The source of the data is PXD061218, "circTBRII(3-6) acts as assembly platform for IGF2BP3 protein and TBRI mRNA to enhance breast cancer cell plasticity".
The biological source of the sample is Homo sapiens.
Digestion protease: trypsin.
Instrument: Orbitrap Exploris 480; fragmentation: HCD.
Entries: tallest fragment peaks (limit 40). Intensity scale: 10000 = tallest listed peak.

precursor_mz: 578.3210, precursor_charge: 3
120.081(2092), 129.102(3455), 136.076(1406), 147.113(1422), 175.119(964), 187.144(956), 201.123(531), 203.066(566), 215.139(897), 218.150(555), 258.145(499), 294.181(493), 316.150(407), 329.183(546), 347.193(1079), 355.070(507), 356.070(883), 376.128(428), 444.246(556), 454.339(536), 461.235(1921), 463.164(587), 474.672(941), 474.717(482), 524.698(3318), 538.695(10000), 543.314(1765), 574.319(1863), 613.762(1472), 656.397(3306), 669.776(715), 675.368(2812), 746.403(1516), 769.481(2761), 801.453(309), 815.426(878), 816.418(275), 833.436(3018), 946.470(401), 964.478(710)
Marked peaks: 147.113 y(1) | 347.193 y(3) | 461.235 y(4) | 574.319 y(5) | 675.368 y(6) | 746.403 y(7) | 833.436 y(8) | 964.478 y(9) | 203.066 b(2) | 316.150 b(3) | 444.246 b(4) | 543.314 b(5) | 656.397 b(6) | 769.481 b(7) | 129.102 y(1)-H2O | 258.145 y(2)-H2O | 329.183 y(3)-H2O | 815.426 y(8)-H2O | 946.470 y(9)-H2O | 187.144 int. TL-CO | 215.139 int. TL | 454.339 int. LKVI
Call: SDLKVILMSATLNAEK
How sure: 0.99
Modified residues: none; Formula: C75H133N19O25S; Matched intensity: 55%; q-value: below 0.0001; Protein: ATP-dependent DNA/RNA helicase DHX36 (DHX36, Q9H2U1); Taxon: Homo sapiens; Observed mass: 1731.941 Da